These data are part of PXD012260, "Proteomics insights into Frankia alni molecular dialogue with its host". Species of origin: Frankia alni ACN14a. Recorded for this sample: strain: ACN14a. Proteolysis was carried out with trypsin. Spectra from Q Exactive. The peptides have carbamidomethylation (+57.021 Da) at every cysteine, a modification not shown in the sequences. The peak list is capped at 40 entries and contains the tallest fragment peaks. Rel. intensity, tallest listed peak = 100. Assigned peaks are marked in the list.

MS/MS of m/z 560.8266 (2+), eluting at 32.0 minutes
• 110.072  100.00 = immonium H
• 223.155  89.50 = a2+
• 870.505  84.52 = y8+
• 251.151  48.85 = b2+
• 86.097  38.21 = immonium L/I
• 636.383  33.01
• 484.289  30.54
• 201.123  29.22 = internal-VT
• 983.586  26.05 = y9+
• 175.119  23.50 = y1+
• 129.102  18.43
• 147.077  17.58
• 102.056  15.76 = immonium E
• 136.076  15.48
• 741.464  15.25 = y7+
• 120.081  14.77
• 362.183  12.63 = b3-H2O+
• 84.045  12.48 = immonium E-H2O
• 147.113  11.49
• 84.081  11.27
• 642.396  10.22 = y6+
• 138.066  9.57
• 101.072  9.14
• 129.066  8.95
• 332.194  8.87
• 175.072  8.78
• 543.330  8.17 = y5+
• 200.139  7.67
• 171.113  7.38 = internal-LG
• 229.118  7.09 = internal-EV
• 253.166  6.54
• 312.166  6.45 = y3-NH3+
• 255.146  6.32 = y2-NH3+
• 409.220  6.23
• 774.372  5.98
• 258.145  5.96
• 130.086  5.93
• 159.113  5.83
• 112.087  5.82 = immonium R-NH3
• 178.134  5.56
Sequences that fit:
- HIEVVTLGPR: 99%
Modifications: none
Calculated monoisotopic mass: 1119.6400 Da
Bonds covered: 6 of 9
From protein: Heat-inducible transcription repressor HrcA (hrcA, Q0RP78)
Residues: 135-144
Protein's organism: Frankia alni